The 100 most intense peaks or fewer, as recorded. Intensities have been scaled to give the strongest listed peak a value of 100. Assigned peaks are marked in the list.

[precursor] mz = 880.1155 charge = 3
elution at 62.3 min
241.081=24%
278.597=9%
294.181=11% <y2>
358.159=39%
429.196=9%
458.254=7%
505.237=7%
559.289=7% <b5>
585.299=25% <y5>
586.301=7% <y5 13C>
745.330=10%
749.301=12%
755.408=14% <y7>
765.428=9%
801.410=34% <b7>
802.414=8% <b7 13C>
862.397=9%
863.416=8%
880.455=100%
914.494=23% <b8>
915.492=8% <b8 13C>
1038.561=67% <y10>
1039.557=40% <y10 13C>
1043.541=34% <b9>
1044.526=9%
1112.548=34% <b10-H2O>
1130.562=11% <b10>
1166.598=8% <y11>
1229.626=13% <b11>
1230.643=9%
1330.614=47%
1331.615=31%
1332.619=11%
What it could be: {"RSVSEIEIESVQDQPSVAVGSFFK": "very likely"}
Mods: none | Precursor error: -1.5 ppm | Explained intensity: 50% | Cleavages seen: 11 of 23 | Taxon: Saccharomyces cerevisiae | Neutral mass: 2637.325 Da

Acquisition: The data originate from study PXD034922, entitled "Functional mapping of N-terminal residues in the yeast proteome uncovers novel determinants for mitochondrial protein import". Source organism: Saccharomyces cerevisiae. Sample conditions: strain: BY4741; material: cells; genotype: ARD1-protein A tagged; treatment: bait Ard1p (NatA); extract: IgG affinity purification of translating ribosomes (sel-TRAP). enzyme=trypsin. Spectra were recorded on Q Exactive using HCD fragmentation.